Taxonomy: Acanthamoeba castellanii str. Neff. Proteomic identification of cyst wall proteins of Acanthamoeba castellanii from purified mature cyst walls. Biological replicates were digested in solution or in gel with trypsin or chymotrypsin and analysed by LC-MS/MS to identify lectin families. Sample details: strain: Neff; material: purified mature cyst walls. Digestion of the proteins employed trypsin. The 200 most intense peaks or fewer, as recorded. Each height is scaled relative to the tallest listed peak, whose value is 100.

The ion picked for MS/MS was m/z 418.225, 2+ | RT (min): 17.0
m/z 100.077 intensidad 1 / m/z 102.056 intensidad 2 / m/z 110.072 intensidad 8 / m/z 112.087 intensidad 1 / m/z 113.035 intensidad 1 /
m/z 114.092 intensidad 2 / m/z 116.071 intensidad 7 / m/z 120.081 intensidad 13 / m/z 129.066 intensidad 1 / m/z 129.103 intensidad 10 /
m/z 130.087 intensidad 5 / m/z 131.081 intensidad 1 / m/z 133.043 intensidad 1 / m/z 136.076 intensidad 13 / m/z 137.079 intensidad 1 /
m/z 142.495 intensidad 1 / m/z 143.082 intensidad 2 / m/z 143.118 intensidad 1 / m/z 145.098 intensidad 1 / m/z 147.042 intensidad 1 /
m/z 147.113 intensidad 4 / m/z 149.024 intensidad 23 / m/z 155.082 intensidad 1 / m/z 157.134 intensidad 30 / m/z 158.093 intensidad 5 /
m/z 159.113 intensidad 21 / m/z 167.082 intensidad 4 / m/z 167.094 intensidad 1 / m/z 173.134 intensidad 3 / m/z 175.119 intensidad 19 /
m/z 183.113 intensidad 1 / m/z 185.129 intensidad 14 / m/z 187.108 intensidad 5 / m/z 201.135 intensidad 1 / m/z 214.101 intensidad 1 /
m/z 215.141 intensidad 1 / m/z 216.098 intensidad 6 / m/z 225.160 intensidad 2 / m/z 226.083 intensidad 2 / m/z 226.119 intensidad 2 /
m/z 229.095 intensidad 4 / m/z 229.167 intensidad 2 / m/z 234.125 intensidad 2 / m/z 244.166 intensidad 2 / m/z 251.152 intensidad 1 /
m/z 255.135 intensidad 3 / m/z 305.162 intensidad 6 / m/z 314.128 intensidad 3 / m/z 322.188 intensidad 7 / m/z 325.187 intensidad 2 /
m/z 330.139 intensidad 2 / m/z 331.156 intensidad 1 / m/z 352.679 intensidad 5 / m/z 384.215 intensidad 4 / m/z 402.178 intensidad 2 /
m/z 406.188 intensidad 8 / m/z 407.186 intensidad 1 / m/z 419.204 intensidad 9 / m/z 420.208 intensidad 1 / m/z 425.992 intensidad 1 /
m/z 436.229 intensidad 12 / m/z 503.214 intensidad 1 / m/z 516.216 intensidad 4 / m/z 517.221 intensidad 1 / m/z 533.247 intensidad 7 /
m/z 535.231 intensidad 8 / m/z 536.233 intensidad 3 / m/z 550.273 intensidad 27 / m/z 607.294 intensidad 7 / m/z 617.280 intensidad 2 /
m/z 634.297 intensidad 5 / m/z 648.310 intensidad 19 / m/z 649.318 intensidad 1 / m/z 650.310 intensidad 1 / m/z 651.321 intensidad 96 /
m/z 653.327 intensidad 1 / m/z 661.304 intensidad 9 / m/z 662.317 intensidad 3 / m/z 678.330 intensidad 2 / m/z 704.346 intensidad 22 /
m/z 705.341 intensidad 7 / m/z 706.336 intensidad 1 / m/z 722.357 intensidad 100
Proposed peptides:
1) IATNNFR [0.99]
Mods: none
Elemental formula: C36H58N12O11
Share of listed intensity explained: 61%
Backbone bonds with an ion: 6 of 6
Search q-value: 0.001
Protein match: Kazaltype serine protease inhibitor domain containing protein (ACA1_291610, L8HL02)
Protein positions: 148-154
Taxon: Acanthamoeba castellanii
Residues the ladder does not order: none
Peaks accounted for: 112.087 -> immonium R-NH3; 120.081 -> immonium F; 157.134 -> a2; 158.093 -> y1-NH3; 175.119 -> y1; 185.129 -> b2; 216.098 -> internal TN; 229.095 -> internal NN; 305.162 -> y2-NH3; 322.188 -> y2; 330.139 -> internal TNN; 352.679 -> y6-H2O^2; 436.229 -> y3; 533.247 -> y4-NH3; 550.273 -> y4; 634.297 -> y5-NH3; 651.321 -> y5; 704.346 -> y6-H2O; 722.357 -> y6